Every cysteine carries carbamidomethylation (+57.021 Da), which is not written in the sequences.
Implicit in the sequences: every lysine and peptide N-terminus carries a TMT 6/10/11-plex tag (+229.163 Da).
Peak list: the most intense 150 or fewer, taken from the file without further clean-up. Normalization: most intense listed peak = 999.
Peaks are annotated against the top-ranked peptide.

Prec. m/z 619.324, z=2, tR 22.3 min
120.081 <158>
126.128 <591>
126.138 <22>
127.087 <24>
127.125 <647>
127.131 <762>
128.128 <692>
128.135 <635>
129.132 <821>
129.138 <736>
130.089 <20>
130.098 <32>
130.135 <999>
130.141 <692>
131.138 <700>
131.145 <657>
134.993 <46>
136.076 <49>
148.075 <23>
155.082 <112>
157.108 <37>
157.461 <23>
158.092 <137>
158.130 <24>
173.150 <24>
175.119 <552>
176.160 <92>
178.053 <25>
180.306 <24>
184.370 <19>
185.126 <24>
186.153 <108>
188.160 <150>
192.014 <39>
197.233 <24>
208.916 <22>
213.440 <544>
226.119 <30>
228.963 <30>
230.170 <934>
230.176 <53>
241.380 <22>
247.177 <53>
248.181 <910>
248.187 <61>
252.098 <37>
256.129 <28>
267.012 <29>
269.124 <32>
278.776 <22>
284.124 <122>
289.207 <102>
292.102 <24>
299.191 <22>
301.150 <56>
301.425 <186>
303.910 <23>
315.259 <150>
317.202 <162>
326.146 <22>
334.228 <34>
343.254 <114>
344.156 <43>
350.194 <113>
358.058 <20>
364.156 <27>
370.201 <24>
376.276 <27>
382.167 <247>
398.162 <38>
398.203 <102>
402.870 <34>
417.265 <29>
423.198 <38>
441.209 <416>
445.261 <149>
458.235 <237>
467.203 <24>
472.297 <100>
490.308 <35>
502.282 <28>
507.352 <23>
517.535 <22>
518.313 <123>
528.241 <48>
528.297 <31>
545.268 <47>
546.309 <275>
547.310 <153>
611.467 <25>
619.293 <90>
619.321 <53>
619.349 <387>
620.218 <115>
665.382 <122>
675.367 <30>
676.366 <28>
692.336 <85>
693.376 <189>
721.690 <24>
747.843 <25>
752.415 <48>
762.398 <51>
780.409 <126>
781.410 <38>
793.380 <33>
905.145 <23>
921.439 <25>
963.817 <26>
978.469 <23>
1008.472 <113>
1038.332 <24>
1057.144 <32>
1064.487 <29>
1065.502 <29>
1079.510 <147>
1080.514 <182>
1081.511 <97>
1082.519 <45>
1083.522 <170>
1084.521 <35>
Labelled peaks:
175.12	y1
458.24	y4
545.27	y5
692.34	y6
793.38	y7
921.44	y8
317.20	b1
445.26	b2
546.31	b3
693.38	b4
780.41	b5
157.11	y1-H2O
158.09	y1-NH3
344.16	y3-NH3
441.21	y4-NH3
528.24	y5-NH3
528.30	b3-H2O
675.37	b4-H2O
762.40	b5-H2O
289.21	a1
417.27	a2
518.31	a3
665.38	a4
752.42	a5
619.32	precursor++
284.12	internal PGE
120.08	imm. F
230.17	intact tag
126.13	reporter
127.13	reporter
127.13	reporter
128.13	reporter
128.14	reporter
129.13	reporter
129.14	reporter
130.14	reporter
130.14	reporter
131.14	reporter
131.15	reporter
547.31	b3 13C
781.41	b5 13C
What it could be:
#1 SQTFSPGER	0.99
Formula: C50[13C]4H85N14[15N]O18
Monoisotopic mass: 1236.6302 Da
Share of listed intensity explained: 68%
Cleavages seen: 6 of 8
Protein's organism: Mus musculus
Neutral mass: 1236.633 Da

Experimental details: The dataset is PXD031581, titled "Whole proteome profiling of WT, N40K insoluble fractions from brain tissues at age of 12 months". The sample was prepared from Mus musculus. Hippocampus extracted with RIPA; insoluble pellet in 8 M urea/2% SDS, in-gel digestion, TMT labeling, basic pH RP-HPLC into 80 fractions, 2.5 h C18 nanoLC gradient, Q Exactive HF data-dependent MS/MS. The digesting enzyme was trypsin. The measurements used Q Exactive HF as the mass spectrometer and HCD for fragmentation.